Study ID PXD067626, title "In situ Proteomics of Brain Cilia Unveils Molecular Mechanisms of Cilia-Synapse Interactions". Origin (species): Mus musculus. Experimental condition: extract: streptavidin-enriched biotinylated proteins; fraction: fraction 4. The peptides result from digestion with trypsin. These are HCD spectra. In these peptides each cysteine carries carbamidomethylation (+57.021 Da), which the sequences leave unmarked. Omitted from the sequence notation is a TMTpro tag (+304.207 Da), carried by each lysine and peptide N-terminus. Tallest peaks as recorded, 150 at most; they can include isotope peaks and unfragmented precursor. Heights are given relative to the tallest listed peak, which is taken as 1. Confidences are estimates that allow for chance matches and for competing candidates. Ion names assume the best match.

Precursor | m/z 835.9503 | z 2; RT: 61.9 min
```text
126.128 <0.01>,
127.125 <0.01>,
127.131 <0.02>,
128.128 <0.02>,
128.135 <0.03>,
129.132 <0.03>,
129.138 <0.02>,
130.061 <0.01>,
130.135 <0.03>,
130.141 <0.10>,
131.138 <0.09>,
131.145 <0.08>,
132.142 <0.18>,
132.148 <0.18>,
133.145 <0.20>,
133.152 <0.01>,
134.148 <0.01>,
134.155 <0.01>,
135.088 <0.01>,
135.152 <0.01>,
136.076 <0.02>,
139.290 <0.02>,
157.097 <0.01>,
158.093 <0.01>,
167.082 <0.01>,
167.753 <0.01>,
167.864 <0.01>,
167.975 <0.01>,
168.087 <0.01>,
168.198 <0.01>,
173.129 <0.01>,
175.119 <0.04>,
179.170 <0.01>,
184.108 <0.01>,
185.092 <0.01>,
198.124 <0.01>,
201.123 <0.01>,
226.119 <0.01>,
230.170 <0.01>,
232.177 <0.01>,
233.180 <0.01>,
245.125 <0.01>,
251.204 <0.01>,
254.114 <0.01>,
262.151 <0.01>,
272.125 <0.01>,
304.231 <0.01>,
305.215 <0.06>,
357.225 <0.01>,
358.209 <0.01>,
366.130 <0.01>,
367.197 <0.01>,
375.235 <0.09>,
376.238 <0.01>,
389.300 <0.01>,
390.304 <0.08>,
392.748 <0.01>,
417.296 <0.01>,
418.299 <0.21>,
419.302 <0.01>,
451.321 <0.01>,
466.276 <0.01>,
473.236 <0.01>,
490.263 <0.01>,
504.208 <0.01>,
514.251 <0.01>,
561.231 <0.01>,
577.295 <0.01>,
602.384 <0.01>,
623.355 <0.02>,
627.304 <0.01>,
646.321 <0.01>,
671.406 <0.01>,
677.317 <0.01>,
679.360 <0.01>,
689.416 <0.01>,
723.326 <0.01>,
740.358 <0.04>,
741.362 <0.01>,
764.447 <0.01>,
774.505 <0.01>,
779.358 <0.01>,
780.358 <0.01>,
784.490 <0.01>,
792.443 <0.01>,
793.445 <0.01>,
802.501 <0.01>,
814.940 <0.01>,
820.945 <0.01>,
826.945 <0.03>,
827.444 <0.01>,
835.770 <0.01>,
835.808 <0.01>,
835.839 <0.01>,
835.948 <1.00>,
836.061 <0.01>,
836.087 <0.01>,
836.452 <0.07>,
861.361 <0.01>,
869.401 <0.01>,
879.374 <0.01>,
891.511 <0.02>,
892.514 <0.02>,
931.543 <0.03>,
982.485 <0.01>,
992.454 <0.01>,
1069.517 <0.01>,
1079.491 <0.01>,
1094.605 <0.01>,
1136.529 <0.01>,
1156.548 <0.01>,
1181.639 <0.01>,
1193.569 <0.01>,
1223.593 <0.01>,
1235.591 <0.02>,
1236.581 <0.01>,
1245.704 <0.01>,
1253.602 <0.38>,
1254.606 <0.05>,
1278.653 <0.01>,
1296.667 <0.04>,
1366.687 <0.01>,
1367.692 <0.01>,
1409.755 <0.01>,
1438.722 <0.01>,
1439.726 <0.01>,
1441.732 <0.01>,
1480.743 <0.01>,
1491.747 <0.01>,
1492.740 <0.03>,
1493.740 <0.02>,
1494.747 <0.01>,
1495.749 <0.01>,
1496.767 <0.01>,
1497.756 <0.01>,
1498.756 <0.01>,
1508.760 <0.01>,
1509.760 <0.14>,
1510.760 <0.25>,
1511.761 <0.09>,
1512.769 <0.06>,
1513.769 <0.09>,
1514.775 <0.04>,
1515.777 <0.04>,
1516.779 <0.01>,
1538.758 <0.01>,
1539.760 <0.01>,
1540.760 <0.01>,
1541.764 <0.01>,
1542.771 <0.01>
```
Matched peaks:
175.119 y1 +R
262.151 y2 +S
375.235 y3 +L
490.263 y4 +D
577.295 y5 +S
740.358 y6 +Y
869.401 y7 +E
982.485 y8 +I
1069.517 y9 +S
1156.548 y10 +S
1253.602 y11 +P
627.304 y11²⁺
418.299 b1 +L
602.384 b3 +PS
689.416 b4 +S
802.501 b5 +I
931.543 b6 +E
1094.605 b7 +Y
1181.639 b8 +S
1296.667 b9 +D
1409.755 b10 +L
158.093 y1-NH3
245.125 y2-NH3
357.225 y3-H2O
358.209 y3-NH3
473.236 y4-NH3
723.326 y6-NH3
1235.591 y11-H2O
671.406 b4-H2O
784.490 b5-H2O
1278.653 b9-H2O
390.304 a1
774.505 a5
826.945 parent-H2O²⁺
835.948 parent²⁺
157.097 int. PS-CO
167.082 int. PS-H2O
173.129 int. SI-CO
185.092 int. PS
201.123 int. SI
254.114 int. PSS-H2O
272.125 int. PSS
366.130 int. YSD
514.251 int. PSSIE
677.317 int. PSSIEY
136.076 Imm-Y
305.215 cleaved tag
126.128 reporter ion
127.125 reporter ion
127.131 reporter ion
128.128 reporter ion
128.135 reporter ion
129.132 reporter ion
129.138 reporter ion
130.135 reporter ion
130.141 reporter ion
131.138 reporter ion
131.145 reporter ion
132.142 reporter ion
132.148 reporter ion
133.145 reporter ion
133.152 reporter ion
134.148 reporter ion
134.155 reporter ion
135.152 reporter ion
376.238 y3 iso1
419.302 b1 iso1
741.362 y6 iso1
827.444 parent-H2O²⁺ iso1
836.452 parent²⁺ iso1
1254.606 y11 iso1
Match: LPSSIEYSDLSR
Match confidence: 99%
Alternatives: none found
Modifications: only the fixed ones
Elemental formula: C67[13C]7H120N16[15N]2O25
Calculated monoisotopic mass: 1669.8848 Da
Error: +0.8 ppm
Intensity explained: 73%
Bond coverage: 11 of 11
Source protein: Ubiquitin-protein ligase E3C (Ube3c, Q80U95)
Organism: Mus musculus
Measured neutral mass: 1669.886 Da
Order not shown by the fragments: none